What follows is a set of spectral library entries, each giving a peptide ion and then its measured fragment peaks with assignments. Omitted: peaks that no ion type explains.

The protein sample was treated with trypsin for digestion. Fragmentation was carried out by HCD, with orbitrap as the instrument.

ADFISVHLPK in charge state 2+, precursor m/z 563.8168
- 110.071, int 10 = imm H
- 120.081, int 100 = imm F
- 129.102, int 6 = y1-H2O
- 130.086, int 1 = y1-NH3
- 147.113, int 5 = y1
- 159.076, int 7 = a2
- 187.071, int 13 = b2
- 187.107, int 4 = internal SV
- 223.155, int 4 = internal HL-CO
- 226.155, int 4 = y2-H2O
- 233.164, int 14 = internal FI-CO
- 235.107, int 2 = internal DF-CO
- 237.135, int 2 = internal VH
- 244.165, int 20 = y2
- 251.150, int 7 = internal HL
- 261.158, int 2 = internal FI
- 263.102, int 2 = internal DF
- 306.154, int 4 = internal SVH-H2O
- 324.166, int 24 = internal SVH
- 334.138, int 14 = b3
- 350.217, int 4 = internal VHL
- 357.249, int 4 = y3
- 397.250, int 4 = y7²⁺
- 437.251, int 22 = internal ISVH
- 494.307, int 4 = y4
- 593.373, int 4 = y5
- 680.408, int 25 = y6
- 793.486, int 6 = y7
- 940.550, int 2 = y8
Reliability: 99%

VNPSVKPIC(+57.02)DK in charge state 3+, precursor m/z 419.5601
- 129.102, int 100 = y1-H2O
- 130.086, int 16 = y1-NH3
- 147.113, int 23 = y1
- 186.124, int 16 = a2
- 197.091, int 32 = b2-NH3
- 214.118, int 32 = b2
- 262.138, int 14 = y2
- 266.149, int 19 = internal PSV-H2O
- 284.160, int 8 = internal PSV
- 348.522, int 9 = y9³⁺
- 371.172, int 11 = internal PIC(+57.02)
- 412.252, int 4 = internal PSVK
- 422.169, int 39 = y3
- 473.755, int 16 = y8²⁺
- 486.198, int 11 = internal PIC(+57.02)D
- 522.281, int 30 = y9²⁺
- 614.292, int 4 = y5-H2O
- 632.306, int 85 = y5
- 760.401, int 25 = y6
- 859.461, int 10 = y7
- 946.506, int 17 = y8
Reliability: 99%

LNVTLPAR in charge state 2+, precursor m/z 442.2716
- 141.102, int 11 = internal PA-CO
- 158.092, int 2 = y1-NH3
- 169.097, int 11 = internal PA
- 173.128, int 4 = internal VT-CO
- 175.119, int 30 = y1
- 183.113, int 37 = internal VT-H2O
- 186.123, int 21 = internal NV-CO
- 200.139, int 14 = a2
- 201.124, int 3 = internal VT
- 211.107, int 28 = b2-NH3
- 214.118, int 7 = internal NV
- 228.134, int 89 = b2
- 282.181, int 9 = internal LPA
- 326.182, int 35 = y3-NH3
- 343.208, int 50 = y3
- 383.226, int 4 = internal TLPA
- 410.238, int 3 = b4-H2O
- 411.223, int 3 = b4-NH3
- 456.292, int 44 = y4
- 557.340, int 100 = y5
- 656.408, int 68 = y6
- 753.419, int 4 = y7-NH3
- 770.450, int 31 = y7
Reliability: 99%